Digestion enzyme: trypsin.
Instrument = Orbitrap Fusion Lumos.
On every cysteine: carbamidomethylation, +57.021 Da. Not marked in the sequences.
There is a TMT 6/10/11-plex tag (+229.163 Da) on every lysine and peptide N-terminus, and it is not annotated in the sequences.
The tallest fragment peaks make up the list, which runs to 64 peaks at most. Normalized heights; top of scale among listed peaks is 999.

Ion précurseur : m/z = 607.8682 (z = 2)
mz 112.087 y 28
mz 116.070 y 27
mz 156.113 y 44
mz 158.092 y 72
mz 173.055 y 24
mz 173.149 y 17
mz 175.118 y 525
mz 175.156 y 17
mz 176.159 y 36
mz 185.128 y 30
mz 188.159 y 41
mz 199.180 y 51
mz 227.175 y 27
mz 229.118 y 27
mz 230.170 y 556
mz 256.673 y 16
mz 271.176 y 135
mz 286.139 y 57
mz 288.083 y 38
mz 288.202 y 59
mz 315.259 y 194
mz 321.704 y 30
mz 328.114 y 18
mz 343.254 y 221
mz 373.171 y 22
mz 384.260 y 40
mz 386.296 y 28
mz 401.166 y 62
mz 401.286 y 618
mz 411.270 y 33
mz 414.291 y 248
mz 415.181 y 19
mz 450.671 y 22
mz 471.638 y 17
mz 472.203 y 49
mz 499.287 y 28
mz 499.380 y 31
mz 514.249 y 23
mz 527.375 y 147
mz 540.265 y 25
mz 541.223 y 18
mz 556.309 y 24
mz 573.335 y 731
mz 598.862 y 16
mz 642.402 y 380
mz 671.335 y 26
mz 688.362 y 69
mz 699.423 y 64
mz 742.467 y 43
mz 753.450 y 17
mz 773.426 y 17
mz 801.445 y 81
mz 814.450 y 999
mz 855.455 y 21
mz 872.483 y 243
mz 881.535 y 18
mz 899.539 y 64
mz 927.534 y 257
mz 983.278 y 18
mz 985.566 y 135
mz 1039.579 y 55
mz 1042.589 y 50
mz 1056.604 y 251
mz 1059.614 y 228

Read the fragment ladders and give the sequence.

Charge 2+ and m/z 607.8682 put the neutral mass of the precursor at 1213.722 Da.

y ions, from the C-terminus, starting at water plus a proton (19.018):
y1 175.118: +156.100 = R
y2 288.202: +113.084 = L/I
y3 401.286: +113.084 = L/I
y5 573.335: +172.049 = tentatively D + G, order unknown
y6 688.362: +115.027 = D
y7 801.445: +113.083 = L/I
y8 872.483: +71.038 = A
Subtracting the last y ion from MH+: 342.25 = L/I with the terminal +229.16

b ladder as read from the N-terminus, with a proton (1.007) as the base:
b1 343.254: +342.247 = L/I with the terminal +229.16
b2 414.291: +71.037 = A
b3 527.375: +113.084 = L/I
b4 642.402: +115.027 = D
b5 699.423: +57.021 = G
b6 814.450: +115.027 = D
b7 927.534: +113.084 = L/I
From the final b ion to the whole peptide (MH+ minus water): 269.18 = tentatively L/I + R, order unknown

The peptide in the match is LALDGDLIR, at 1213.723 Da by calculation. Caveat: nothing in these steps tells L from I.

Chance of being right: 99%
Interpreted peaks: 112.087 immonium R-NH3 | 158.092 y1-NH3 | 173.055 internal-DG | 175.118 y1 | 185.128 internal-AL | 199.180 internal-LI-CO | 227.175 internal-LI | 229.118 internal-LD | 230.170 tag ion | 271.176 y2-NH3 | 286.139 internal-LDG | 288.083 internal-DGD | 288.202 y2 | 315.259 a1 | 343.254 b1 | 384.260 y3-NH3 | 386.296 a2 | 401.166 internal-LDGD | 401.286 y3 | 414.291 b2 | 499.287 y4-NH3 | 499.380 a3 | 527.375 b3 | 556.309 y5-NH3 | 573.335 y5 | 598.862 prec-H2O 2+ | 642.402 b4 | 671.335 y6-NH3 | 688.362 y6 | 699.423 b5 | 801.445 y7 | 814.450 b6 | 855.455 y8-NH3 | 872.483 y8 | 899.539 a7 | 927.534 b7